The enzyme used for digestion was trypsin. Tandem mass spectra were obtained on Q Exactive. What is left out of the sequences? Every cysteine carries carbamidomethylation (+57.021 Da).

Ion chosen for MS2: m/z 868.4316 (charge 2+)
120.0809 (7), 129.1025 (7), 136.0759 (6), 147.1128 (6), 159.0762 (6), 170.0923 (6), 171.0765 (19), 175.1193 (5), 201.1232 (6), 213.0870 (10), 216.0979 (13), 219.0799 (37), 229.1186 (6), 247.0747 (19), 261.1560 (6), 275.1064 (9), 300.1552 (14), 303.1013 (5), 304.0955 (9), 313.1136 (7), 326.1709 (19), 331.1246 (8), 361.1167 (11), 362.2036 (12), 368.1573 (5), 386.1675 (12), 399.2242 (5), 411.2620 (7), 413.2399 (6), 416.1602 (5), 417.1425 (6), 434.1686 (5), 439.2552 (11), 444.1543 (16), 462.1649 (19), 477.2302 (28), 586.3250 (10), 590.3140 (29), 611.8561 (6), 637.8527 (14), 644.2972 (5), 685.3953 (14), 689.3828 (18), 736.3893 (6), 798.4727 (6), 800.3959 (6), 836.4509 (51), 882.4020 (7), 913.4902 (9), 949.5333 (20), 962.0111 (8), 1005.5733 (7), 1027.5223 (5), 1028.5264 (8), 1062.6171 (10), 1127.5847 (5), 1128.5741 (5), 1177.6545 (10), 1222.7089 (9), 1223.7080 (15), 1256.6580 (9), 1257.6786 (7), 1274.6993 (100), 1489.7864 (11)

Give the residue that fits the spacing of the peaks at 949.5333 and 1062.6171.
The interval measures 113.0838 and matches leucine or isoleucine (L/I), residue mass 113.0841.

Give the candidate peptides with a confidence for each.
DMGGTPDLIFVIDTNK (firm, 99%)

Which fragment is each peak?
147.1128 (y1), 261.1560 (y2), 362.2036 (y3), 477.2302 (y4), 590.3140 (y5), 689.3828 (y6), 836.4509 (y7), 949.5333 (y8), 1062.6171 (y9), 1177.6545 (y10), 1274.6993 (y11), 637.8527 (y11²⁺), 1489.7864 (y14), 247.0747 (b2), 304.0955 (b3), 361.1167 (b4), 462.1649 (b5), 129.1025 (y1-H2O), 1257.6786 (y11-NH3), 736.3893 (y14-H2O²⁺), 444.1543 (b5-H2O), 882.4020 (b9-H2O), 219.0799 (a2), 434.1686 (a5), 159.0762 (internal GT), 201.1232 (internal DL-CO), 213.0870 (internal PD), 216.0979 (internal TN), 229.1186 (internal DL), 313.1136 (internal DTN-H2O), 326.1709 (internal PDL), 331.1246 (internal DTN), 439.2552 (internal PDLI), 586.3250 (internal PDLIF), 685.3953 (internal PDLIFV), 120.0809 (immonium F)

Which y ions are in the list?
y1, y2, y3, y4, y5, y6, y7, y8, y9, y10, y11 and y14.

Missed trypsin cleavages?
No missed cleavages.

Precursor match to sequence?
Error -0.7 ppm vs. calculated m/z 868.4322.